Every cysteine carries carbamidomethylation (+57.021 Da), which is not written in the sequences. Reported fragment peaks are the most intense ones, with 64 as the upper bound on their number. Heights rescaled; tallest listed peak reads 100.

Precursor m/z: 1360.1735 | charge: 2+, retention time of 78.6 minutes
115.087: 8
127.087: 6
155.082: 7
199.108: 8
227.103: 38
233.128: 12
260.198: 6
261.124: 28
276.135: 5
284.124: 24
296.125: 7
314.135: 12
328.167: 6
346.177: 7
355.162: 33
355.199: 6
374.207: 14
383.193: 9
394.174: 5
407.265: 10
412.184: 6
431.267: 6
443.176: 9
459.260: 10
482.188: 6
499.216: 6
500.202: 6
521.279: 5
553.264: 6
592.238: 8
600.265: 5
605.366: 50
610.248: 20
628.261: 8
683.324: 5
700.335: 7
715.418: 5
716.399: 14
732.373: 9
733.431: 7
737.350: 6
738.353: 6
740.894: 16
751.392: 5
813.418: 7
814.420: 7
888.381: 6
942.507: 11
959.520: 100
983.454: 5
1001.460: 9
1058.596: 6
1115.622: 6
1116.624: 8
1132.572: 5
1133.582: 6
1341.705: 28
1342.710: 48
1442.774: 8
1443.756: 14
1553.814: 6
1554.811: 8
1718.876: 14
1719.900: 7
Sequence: GAGPESEPYIFQTPEGVPEQPTFLK as its M+1 isotope
ID confidence: medium
Runners-up: GAGPESEPYIFQ(+0.98)TPEGVPEQPTFLK, very low
The 1 Da shift has two readings: isotope or deamidation.
From protein: Neural cell adhesion molecule L1-like protein (CHL1, O00533) | Position in protein: 899-923 | Protein's organism: Homo sapiens | Observed mass: 2718.332 Da (M+1 peak)
Ions assigned under the best match: 127.087 int(GP-CO), 155.082 int(GP), 199.108 int(TP), 227.103 int(PE), 233.128 int(PY-CO), 260.198 y2+, 261.124 int(PY), 276.135 int(FQ), 284.124 int(GPE), 296.125 int(PES-H2O), 314.135 int(PES), 328.167 int(PTF-H2O), 346.177 int(PTF), 355.162 int(PEQ), 374.207 int(PYI), 383.193 int(PEGV), 394.174 b5-H2O+, 407.265 y3+, 412.184 b5+, 443.176 int(PESE), 459.260 int(PTFL), 499.216 b6+, 521.279 int(PYIF), 553.264 int(PEQPT), 600.265 a7+, 605.366 y5+, 610.248 b7-H2O+, 628.261 b7+, 700.335 int(PEQPTF), 715.418 y6-H2O+, 716.399 y6-NH3+, 733.431 y6+, 888.381 b9+, 942.507 y8-NH3+, 959.520 y8+, 983.454 b10-H2O+, 1001.460 b10+, 1058.596 y9+, 1115.622 y10+, 1116.624 y10+ 13C, 1341.705 y12+, 1342.710 y12+ 13C, 1442.774 y13+, 1553.814 y14-NH3+, 1554.811 y14-NH3+ 13C

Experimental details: Derived from Homo sapiens. Cleavage enzyme: trypsin. Precursor fragmentation: HCD.